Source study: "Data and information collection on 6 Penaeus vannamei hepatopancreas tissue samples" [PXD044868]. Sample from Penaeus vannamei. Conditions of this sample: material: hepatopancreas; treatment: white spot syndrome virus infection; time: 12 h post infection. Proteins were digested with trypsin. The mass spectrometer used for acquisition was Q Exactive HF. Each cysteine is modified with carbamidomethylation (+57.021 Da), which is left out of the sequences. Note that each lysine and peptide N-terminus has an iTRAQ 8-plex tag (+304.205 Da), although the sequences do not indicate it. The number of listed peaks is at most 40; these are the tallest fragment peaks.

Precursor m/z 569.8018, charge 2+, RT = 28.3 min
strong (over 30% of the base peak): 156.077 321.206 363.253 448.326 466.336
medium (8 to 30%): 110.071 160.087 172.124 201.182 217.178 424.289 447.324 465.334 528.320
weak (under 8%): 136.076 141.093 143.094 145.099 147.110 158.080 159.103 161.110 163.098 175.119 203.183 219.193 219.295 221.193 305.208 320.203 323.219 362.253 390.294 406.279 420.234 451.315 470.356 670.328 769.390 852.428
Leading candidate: DSYVTIH
ID confidence: 50%
Matched peaks:
| m/z | ion |
|---|---|
| 156.077 | y_1 |
| 420.234 | b_1 |
| 670.328 | b_3 |
| 769.390 | b_4 |
| 852.428 | b_5-H2O |
| 110.071 | imm H |
| 136.076 | imm Y |